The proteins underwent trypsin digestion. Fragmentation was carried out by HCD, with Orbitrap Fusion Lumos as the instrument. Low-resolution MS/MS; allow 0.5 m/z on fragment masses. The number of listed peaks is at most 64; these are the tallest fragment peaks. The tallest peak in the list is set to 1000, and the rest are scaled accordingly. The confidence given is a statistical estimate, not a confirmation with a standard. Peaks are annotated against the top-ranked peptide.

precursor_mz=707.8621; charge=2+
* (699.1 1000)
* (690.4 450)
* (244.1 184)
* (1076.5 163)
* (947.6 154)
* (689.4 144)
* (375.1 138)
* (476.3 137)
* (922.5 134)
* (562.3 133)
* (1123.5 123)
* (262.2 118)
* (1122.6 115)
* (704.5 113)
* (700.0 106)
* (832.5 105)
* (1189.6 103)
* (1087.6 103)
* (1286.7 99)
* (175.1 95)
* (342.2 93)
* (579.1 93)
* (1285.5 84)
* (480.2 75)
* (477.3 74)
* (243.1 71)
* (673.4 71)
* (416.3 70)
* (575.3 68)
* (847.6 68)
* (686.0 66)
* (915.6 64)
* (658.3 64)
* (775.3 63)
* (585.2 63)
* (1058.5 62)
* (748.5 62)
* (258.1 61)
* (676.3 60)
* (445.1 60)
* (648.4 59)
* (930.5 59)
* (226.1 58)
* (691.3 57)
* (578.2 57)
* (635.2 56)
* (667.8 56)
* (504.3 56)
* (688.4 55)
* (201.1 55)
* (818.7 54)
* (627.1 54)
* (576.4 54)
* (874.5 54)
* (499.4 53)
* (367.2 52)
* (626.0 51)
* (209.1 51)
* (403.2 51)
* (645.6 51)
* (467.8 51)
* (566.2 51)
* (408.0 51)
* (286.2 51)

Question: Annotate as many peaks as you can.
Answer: 175.1 y1, 262.2 y2, 375.1 y3, 476.3 y4, 575.3 y5, 704.5 y6, 832.5 y7, 947.6 y8, 1076.5 y9, 1189.6 y10, 1286.7 y11, 226.1 b2, 244.1 y2-18, 930.5 y8-17, 1058.5 y9-18, 209.1 b2-17, 566.2 b5-17, 922.5 b8-17, 699.1 precursor-18(2+)

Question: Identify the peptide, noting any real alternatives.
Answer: QPIEDQEVTISR (confidence 99%)